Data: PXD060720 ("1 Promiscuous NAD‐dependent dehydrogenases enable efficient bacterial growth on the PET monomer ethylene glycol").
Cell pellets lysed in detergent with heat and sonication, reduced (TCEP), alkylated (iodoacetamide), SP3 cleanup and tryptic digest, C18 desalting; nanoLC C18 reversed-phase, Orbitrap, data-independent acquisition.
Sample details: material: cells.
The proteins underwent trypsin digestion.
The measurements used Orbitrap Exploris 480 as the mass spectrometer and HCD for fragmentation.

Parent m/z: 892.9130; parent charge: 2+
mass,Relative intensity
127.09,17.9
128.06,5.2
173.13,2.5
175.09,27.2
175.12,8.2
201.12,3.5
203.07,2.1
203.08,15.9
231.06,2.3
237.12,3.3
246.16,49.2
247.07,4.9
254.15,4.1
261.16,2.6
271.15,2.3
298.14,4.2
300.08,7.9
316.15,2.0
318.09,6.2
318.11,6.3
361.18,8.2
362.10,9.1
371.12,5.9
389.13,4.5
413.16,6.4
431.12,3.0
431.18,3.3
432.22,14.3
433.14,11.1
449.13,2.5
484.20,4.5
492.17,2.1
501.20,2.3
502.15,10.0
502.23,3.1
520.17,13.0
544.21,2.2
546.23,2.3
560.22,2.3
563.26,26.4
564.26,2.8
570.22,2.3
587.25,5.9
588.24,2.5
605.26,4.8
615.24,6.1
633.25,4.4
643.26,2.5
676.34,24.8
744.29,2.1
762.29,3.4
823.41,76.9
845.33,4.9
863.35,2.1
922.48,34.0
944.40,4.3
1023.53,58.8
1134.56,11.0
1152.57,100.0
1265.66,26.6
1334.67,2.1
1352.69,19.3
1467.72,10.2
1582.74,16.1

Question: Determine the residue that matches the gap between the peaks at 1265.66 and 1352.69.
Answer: gap=87.03; residue=serine (S); residue mass=87.03

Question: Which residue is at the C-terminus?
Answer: R (arginine).

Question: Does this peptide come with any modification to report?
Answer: No, none.

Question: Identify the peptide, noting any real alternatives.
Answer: AMDDSIETVFLMADAR, probability 99%

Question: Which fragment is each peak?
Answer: 175.12: y1, 246.16: y2, 361.18: y3, 432.22: y4, 563.26: y5, 676.34: y6, 823.41: y7, 922.48: y8, 1023.53: y9, 1152.57: y10, 1265.66: y11, 1352.69: y12, 1467.72: y13, 1582.74: y14, 203.08: b2, 318.11: b3, 433.14: b4, 520.17: b5, 633.25: b6, 762.29: b7, 863.35: b8, 546.23: y5-NH3, 1134.56: y10-H2O, 1334.67: y12-H2O, 502.15: b5-H2O, 615.24: b6-H2O, 744.29: b7-H2O, 845.33: b8-H2O, 944.40: b9-H2O, 175.09: a2, 492.17: a5, 605.26: a6, 173.13: internal SI-CO, 201.12: internal SI, 203.07: internal DS, 231.06: internal DD, 247.07: internal MD, 261.16: internal FL, 298.14: internal DSI-H2O, 300.08: internal DDS-H2O, 316.15: internal DSI, 318.09: internal DDS, 362.10: internal MDD, 431.18: internal DDSI, 449.13: internal MDDS